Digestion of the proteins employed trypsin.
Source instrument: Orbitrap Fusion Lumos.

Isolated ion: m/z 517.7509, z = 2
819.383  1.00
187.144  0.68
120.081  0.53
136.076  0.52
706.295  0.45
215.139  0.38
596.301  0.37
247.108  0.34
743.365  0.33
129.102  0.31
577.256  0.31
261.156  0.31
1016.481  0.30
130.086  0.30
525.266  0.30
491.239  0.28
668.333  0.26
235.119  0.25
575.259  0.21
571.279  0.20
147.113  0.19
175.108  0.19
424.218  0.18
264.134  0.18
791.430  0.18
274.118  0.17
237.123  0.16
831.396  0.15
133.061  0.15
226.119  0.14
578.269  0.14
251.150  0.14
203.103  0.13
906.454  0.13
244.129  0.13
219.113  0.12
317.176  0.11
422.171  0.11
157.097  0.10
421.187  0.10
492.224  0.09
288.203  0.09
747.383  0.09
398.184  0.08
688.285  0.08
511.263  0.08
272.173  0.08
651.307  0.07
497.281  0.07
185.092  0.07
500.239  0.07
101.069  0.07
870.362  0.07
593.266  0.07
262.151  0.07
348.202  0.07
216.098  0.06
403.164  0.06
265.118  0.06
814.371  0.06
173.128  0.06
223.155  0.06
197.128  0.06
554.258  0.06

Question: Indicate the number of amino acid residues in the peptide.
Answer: Length: 8 residues.

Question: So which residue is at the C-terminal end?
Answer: Residue: lysine (K).

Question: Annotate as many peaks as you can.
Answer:
- 120.081: imm. F
- 129.102: y1-18
- 130.086: y1-17
- 136.076: imm. Y
- 147.113: y1
- 244.129: y2-17
- 261.156: y2
- 264.134: a2
- 274.118: b2-18
- 421.187: b3-18
- 422.171: b3-17
- 424.218: y3
- 492.224: b4-18
- 525.266: y4
- 593.266: b5-18
- 596.301: y5
- 743.365: y6

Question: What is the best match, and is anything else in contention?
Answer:
1) QYFATYNK, confident

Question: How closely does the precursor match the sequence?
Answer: Against the calculated m/z of 517.7507, the error is +0.3 ppm.

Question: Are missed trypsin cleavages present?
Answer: None were missed.

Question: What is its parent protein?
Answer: Peptidase M13 N-terminal domain-containing protein (g.14296, A0A1B6FVN9, Cuerna arida), residues 357 to 364.

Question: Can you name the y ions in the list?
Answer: y1, y2, y3, y4, y5 and y6.